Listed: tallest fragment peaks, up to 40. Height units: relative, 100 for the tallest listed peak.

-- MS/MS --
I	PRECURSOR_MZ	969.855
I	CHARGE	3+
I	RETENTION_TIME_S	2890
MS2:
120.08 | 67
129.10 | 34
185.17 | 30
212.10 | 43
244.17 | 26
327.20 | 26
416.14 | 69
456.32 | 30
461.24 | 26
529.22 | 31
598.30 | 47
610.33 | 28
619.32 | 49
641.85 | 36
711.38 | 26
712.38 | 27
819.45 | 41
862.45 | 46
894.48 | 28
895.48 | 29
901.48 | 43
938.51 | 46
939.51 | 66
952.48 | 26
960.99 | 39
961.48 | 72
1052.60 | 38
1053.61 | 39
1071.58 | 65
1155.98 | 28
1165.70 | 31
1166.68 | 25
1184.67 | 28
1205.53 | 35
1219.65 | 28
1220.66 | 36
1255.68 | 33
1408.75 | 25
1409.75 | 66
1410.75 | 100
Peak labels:
y2 +PK 244.17
y8 901.48
y10 +GI 1071.58
y11 +I 1184.67
b11^2 641.85
b16^2 862.45
y1-18 129.10
First choice: VNGKEVYLIHEPMAAAIGIGLDIMQPK [60%]

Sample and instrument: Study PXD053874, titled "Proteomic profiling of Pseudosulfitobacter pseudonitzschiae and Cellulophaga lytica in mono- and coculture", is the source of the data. Organisms in this study: Cellulophaga lytica and Pseudosulfitobacter pseudonitzschiae. Recorded for this sample: material: cells from agar colonies; medium: RMAR agar (1.2% agar). Digestion protease: trypsin. The instrument in this experiment was Orbitrap Exploris 480; ions were fragmented by HCD.